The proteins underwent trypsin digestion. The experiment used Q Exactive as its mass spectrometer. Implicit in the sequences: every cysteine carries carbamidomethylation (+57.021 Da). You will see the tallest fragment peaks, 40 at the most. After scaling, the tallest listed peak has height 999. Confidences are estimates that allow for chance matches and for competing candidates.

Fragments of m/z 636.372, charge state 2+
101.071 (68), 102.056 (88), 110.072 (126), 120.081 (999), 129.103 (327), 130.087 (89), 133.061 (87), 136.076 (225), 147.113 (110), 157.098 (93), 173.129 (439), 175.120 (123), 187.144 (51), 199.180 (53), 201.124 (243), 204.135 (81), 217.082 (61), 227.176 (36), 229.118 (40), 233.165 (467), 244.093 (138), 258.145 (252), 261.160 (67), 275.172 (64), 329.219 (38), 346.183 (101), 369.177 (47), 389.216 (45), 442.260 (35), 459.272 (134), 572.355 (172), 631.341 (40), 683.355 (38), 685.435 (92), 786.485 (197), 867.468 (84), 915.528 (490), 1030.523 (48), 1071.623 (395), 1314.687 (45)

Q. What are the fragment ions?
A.
- 915.528: y8
- 173.129: a2
- 1071.623: y10
- 129.103: internal-GV-CO
- 258.145: b3
- 201.124: b2
- 786.485: y7
- 572.355: y5
- 459.272: y4
- 175.120: y1
- 346.183: y3
- 157.098: internal-GV
- 685.435: y6
- 102.056: imm. E
- 199.180: internal-LI-CO
- 229.118: internal-VE
- 227.176: internal-LI

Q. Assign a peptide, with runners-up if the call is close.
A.
1. SLGVETLILGNR (confidence 0.99)
Probable second peptide in the scan: FIDQSPSVYHVIENAGK (3+), giving y1 147.113, y2 204.135, b2 261.160, y3 275.172, y4 389.216, y6 631.341, y8 867.468